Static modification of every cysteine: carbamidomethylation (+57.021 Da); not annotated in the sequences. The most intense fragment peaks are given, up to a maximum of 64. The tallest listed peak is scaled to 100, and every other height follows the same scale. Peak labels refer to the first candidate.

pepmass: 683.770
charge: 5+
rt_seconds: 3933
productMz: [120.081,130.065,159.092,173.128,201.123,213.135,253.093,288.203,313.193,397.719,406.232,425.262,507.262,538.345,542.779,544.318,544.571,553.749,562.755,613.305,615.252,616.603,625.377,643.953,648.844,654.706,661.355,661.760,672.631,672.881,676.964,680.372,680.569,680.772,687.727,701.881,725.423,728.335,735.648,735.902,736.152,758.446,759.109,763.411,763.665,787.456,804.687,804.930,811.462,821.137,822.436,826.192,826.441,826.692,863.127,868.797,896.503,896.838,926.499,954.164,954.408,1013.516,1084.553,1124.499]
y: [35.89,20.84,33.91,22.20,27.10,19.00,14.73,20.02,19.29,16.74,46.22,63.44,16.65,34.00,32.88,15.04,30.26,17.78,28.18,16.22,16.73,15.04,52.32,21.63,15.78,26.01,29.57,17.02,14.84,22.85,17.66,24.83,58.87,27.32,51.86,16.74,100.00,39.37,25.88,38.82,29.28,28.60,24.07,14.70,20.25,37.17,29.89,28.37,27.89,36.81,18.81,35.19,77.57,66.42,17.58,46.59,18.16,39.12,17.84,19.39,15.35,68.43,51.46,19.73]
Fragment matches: {"immonium F": 120.08, "immonium W": 159.09, "a2": 173.13, "b2": 201.12, "y3++": 213.14, "internal HD": 253.09, "y2": 288.20, "y5++": 313.19, "y6-NH3++": 397.72, "y6++": 406.23, "y3": 425.26, "y8++": 507.26, "y4": 538.35, "y9++": 542.78, "b10-H2O++": 562.76, "b5": 613.31, "y5": 625.38, "y17+++": 654.71, "p-NH3^5": 680.37, "p-NH3^5 M+1": 680.57, "p-NH3^5 M+2": 680.77, "y18+++": 687.73, "y19+++": 725.42, "b6": 728.34, "y20+++": 758.45, "y21+++": 787.46, "y6": 811.46, "y22+++": 821.14, "b24+++": 868.80, "y24+++": 896.50, "y24+++ M+1": 896.84, "y8": 1013.52, "y9": 1084.55, "b10-H2O": 1124.50}
Best hit: LSFQHDPETSVLVLRKPGINVASDWSIHLR, firm, 99%
Modifications: none
Calculated mass: 3413.8208 Da
Backbone bonds with an ion: 16 of 29
Protein: Neutral alpha-glucosidase AB (GANAB, Q14697)
Position in protein: 915-944
Taxon: Homo sapiens
Measured neutral mass: 3413.814 Da
Order taken from the database: L1-S2, F3-H5, P7-E8, L14-V21, S23-D24, L29-R30

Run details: The sample was obtained from Homo sapiens. Proteins were subjected to digestion with trypsin. Ions fragmented via HCD.